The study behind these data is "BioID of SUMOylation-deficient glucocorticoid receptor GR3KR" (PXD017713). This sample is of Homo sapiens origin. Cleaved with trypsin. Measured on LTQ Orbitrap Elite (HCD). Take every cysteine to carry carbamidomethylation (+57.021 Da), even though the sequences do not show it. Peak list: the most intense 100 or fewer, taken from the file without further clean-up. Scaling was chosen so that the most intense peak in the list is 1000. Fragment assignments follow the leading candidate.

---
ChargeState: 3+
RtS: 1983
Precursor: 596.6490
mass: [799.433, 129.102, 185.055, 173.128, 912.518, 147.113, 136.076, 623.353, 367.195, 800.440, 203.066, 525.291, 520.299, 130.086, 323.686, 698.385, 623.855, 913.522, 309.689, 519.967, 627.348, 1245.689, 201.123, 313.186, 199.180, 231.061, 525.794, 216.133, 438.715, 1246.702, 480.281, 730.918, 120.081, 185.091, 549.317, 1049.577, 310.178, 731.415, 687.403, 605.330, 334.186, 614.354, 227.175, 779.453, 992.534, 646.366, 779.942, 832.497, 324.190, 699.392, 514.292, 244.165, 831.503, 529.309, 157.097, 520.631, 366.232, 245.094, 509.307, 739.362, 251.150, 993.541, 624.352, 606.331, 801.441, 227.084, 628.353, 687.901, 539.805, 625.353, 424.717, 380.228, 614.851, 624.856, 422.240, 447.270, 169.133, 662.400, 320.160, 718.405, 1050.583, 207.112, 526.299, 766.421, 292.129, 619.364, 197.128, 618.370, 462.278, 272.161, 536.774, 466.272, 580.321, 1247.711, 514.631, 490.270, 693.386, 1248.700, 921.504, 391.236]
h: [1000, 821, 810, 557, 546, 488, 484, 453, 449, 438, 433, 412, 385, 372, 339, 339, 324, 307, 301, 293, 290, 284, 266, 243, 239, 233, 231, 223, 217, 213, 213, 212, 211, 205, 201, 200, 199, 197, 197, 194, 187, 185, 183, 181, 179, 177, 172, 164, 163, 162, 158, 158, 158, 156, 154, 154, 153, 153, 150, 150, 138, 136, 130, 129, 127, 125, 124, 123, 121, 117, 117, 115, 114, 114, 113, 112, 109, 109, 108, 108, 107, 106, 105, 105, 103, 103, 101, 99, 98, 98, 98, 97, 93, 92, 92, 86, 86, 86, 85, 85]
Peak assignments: 147.113 = y1+ +K | 310.178 = y2+ +Y | 367.195 = y3+ +G | 480.281 = y4+ +L | 627.348 = y5+ +F | 698.385 = y6+ +A | 799.433 = y7+ +T | 912.518 = y8+ +L | 1049.577 = y9+ +H | 525.291 = y9++ | 1245.689 = y11+ +PV | 623.353 = y11++ | 687.403 = y12++ +K | 730.918 = y13++ +S | 519.967 = y14+++ +P | 231.061 = b2+ +DD | 739.362 = b7+ | 438.715 = b8++ +H | 129.102 = y1-H2O+ | 130.086 = y1-NH3+ | 614.354 = y11-H2O++ | 536.774 = b10-H2O++ | 203.066 = a2+ | 157.097 = int(PS-CO) | 169.133 = int(PV-CO) | 185.091 = int(PS) | 197.128 = int(PV) | 216.133 = int(SK) | 251.150 = int(HL) | 313.186 = int(PSK) | 320.160 = int(TAF) | 334.186 = int(PVH) | 447.270 = int(PVHL) | 462.278 = int(KPVH) | 509.307 = int(PSKPV) | 646.366 = int(PSKPVH) | 120.081 = F immonium | 136.076 = Y immonium | 520.299 = y14+++ isotope | 520.631 = y14+++ 2nd isotope | 525.794 = y9++ isotope | 526.299 = y9++ 2nd isotope | 614.851 = y11-H2O++ isotope | 623.855 = y11++ isotope | 624.352 = y11++ 2nd isotope | 624.856 = y11++ 3rd isotope | 628.353 = y5+ isotope | 687.901 = y12++ isotope | 699.392 = y6+ isotope | 731.415 = y13++ isotope | 800.440 = y7+ isotope | 801.441 = y7+ 2nd isotope | 913.522 = y8+ isotope | 1050.583 = y9+ isotope | 1246.702 = y11+ isotope | 1247.711 = y11+ 2nd isotope
Best match: DDPSKPVHLTAFLGYK
Match confidence: very strong
Modified residues: none; Elemental formula: C83H126N20O24; Calculated mass: 1786.9254 Da; Bonds covered: 13 of 15; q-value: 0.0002; Protein match: Large ribosomal subunit protein uL3 (RPL3, P39023); Residues: 35-50; Observed mass: 1786.925 Da; Order taken from the database: P6-V7